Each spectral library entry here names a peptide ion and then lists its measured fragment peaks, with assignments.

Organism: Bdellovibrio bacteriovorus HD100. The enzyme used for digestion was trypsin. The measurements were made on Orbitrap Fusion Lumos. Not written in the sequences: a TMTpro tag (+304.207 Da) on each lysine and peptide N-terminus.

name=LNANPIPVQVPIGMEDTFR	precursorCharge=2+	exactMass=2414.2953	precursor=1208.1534
- 112.691 <48>
- 188.863 <43>
- 222.814 <53>
- 226.809 <61>
- 226.825 <999>
- 313.716 <45>
- 325.188 <50> <internal-NPI>
- 390.304 <74> <a1>
- 396.862 <45>
- 418.299 <173> <b1>
- 423.235 <189> <y3>
- 498.775 <52>
- 532.342 <153> <b2>
- 538.259 <46> <y4>
- 575.383 <48> <a3>
- 603.378 <100> <b3>
- 680.998 <47>
- 689.425 <109> <a4>
- 717.421 <516> <b4>
- 761.980 <52>
- 814.472 <122> <b5>
- 829.365 <49>
- 899.564 <96> <a6>
- 927.554 <266> <b6>
- 1065.503 <237> <y9>
- 1100.252 <48>
- 1164.572 <65> <y10>
- 1200.137 <60>
- 1488.748 <328> <y13>
- 1489.755 <547> <y13 iso1>
- 1511.781 <54>
- 1698.888 <130> <y15>
- 1699.884 <287>
- 2256.162 <91>
- 2258.194 <53>
- 2259.211 <94>
$$$$
Est. probability: 99%

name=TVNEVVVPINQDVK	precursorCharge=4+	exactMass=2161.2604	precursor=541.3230
- 201.123 <52>
- 203.065 <37>
- 211.143 <31>
- 226.813 <48>
- 226.829 <61>
- 230.170 <57>
- 244.092 <34>
- 270.144 <43>
- 298.139 <72>
- 305.214 <284> <intact tag>
- 325.187 <62> <internal-PIN>
- 338.203 <56>
- 358.135 <36> <internal-NQD>
- 372.713 <51>
- 374.711 <58>
- 381.719 <74>
- 385.171 <37>
- 388.287 <335>
- 394.235 <47>
- 401.214 <27>
- 406.262 <138> <b1>
- 424.245 <59>
- 430.227 <93>
- 431.270 <30>
- 434.257 <182>
- 450.317 <34>
- 451.320 <941> <y1>
- 461.304 <161>
- 505.292 <141>
- 505.331 <99> <b2>
- 550.389 <138> <y2>
- 559.329 <81> <y7^2>
- 562.315 <999>
- 564.403 <200>
- 568.272 <77> <internal-PINQD>
- 572.829 <104>
- 574.389 <69>
- 619.372 <169> <b3>
- 626.324 <64>
- 633.425 <295>
- 647.405 <145> <y3-H2O>
- 651.436 <61>
- 661.419 <91>
- 665.414 <110> <y3>
- 674.395 <33>
- 675.399 <480>
- 720.420 <42> <a4>
- 744.420 <47>
- 746.510 <81>
- 748.415 <324> <b4>
- 762.430 <130>
- 767.424 <59>
- 793.472 <28> <y4>
- 847.482 <112> <b5>
- 859.446 <72>
- 861.536 <64>
- 876.457 <39>
- 877.458 <620>
- 907.516 <52> <y5>
- 946.553 <70> <b6>
- 948.566 <62>
- 1031.569 <29>
- 1041.549 <41>
- 1059.564 <122>
$$$$
Est. probability: 99%